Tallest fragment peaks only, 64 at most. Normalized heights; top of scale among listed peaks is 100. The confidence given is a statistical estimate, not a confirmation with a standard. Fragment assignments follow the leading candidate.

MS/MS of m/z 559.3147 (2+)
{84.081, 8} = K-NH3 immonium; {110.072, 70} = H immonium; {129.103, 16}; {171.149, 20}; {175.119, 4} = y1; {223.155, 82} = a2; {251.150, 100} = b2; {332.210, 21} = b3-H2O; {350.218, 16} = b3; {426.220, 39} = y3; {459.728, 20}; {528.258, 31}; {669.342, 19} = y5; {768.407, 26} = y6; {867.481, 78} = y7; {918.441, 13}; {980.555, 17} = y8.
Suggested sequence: HLVVKDHNR
Certainty: high
Theoretical neutral mass: 1116.6152 Da
Matched intensity: 83%
Bond coverage: 6 of 8
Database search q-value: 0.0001
Protein match: Acetyltransferase, GNAT family (PP_5345, Q88C38)
Position in protein: 172-180
Measured neutral mass: 1116.615 Da
Order not fixed by the main ion series: K5-D6, H7-N8

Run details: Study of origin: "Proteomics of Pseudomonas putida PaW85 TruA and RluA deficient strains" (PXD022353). Organism of origin: Pseudomonas putida KT2440. Conditions of this sample: strain: PaW85 (KT2440 isogenic); material: whole cells; genotype: wild type; medium: M9 glucose + casamino acids; time: mid-log phase. Cleavage enzyme: trypsin. Measured on LTQ Orbitrap XL.